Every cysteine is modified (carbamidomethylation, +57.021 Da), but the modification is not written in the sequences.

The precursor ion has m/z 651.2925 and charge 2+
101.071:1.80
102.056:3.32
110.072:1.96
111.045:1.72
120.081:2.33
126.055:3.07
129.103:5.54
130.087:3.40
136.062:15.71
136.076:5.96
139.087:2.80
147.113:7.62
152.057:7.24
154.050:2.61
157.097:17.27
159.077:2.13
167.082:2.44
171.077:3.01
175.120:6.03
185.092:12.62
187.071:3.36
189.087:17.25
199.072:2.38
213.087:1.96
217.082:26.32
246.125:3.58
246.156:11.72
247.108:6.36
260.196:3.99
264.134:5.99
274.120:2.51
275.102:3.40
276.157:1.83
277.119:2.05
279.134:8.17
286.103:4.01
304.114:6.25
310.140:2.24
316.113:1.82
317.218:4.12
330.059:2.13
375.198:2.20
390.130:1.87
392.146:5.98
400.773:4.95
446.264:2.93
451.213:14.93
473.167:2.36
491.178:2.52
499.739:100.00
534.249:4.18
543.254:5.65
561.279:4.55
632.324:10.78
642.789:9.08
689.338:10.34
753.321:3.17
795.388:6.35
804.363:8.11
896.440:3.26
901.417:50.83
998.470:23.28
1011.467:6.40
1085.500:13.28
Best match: SESPPDQWEAR (99%)
PTMs: none
Theoretical neutral mass: 1300.5684 Da
Precursor error: +1.6 ppm
Protein: Stalled ribosome sensor GCN1 (GCN1, Q92616)
Residues: 1224-1234
Species: Homo sapiens
Annotation: [(101.071, "imm(Q)"), (102.056, "imm(E)"), (157.097, "int. SP-CO"), (167.082, "int. SP-H2O"), (175.120, "y1"), (185.092, "int. SP"), (189.087, "a2"), (199.072, "b2-H2O"), (213.087, "int. PD"), (217.082, "b2"), (246.156, "y2"), (286.103, "b3-H2O"), (304.114, "b3"), (310.140, "int. PPD"), (375.198, "y3"), (451.213, "y7(2+)"), (499.739, "y8(2+)"), (534.249, "y9-H2O(2+)"), (543.254, "y9(2+)"), (561.279, "y4"), (689.338, "y5"), (753.321, "int. PPDQWE"), (804.363, "y6"), (901.417, "y7"), (998.470, "y8"), (1085.500, "y9")]

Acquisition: Sampled organism(s): Homo sapiens. Sample conditions: run type: fraction series; strain: Hep3B; material: cells; health: hepatocellular carcinoma; method: Q Exactive, data-dependent LC-MS/MS; fraction: fraction 14. Tandem mass spectra were obtained by HCD.